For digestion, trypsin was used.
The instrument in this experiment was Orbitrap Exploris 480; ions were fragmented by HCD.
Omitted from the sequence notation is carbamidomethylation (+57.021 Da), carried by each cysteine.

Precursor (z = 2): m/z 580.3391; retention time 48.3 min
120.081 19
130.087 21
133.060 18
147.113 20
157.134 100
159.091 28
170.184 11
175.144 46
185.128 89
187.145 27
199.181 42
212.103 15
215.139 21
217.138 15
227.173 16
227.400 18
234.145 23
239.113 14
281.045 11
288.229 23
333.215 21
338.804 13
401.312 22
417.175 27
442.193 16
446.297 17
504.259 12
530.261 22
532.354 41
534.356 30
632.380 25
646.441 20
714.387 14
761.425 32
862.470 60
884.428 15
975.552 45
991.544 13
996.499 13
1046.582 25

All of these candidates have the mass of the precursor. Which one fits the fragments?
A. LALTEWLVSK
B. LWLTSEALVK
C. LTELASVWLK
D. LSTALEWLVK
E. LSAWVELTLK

A, sequence LALTEWLVSK.

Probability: 0.99
Fragment assignments:
- 130.087: y1-NH3
- 147.113: y1
- 157.134: a2
- 159.091: imm(W)
- 185.128: b2
- 187.145: int. LT-CO
- 215.139: int. LT
- 234.145: y2
- 333.215: y3
- 417.175: int. TEW
- 446.297: y4
- 530.261: int. LTEW
- 632.380: y5
- 714.387: b6
- 761.425: y6
- 862.470: y7
- 975.552: y8
- 1046.582: y9